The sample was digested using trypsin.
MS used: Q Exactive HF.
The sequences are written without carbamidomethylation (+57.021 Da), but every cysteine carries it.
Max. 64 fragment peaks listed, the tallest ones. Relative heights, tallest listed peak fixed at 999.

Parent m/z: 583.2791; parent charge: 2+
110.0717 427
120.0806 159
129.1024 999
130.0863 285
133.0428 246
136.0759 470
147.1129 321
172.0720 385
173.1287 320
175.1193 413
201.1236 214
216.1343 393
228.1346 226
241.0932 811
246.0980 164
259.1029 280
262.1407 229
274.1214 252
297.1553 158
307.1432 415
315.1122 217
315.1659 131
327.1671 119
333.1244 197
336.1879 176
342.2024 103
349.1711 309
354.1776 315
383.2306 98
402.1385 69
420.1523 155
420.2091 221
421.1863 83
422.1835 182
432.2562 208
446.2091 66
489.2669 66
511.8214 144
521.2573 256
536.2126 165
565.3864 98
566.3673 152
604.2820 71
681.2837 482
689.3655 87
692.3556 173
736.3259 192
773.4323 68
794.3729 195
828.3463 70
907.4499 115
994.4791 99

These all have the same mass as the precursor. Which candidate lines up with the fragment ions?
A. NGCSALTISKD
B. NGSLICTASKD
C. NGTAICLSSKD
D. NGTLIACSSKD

Chosen: B (NGSLICTASKD).

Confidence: 99%
Peak assignments: 262.1407: y2, 349.1711: y3, 420.2091: y4, 521.2573: y5, 681.2837: y6, 794.3729: y7, 907.4499: y8, 994.4791: y9, 172.0720: b2, 259.1029: b3, 241.0932: b3-18, 354.1776: b4-18, 315.1122: int. CTA-18, 333.1244: int. CTA, 420.1523: int. CTAS, 446.2091: int. ICTA, 133.0428: Imm-C(cam)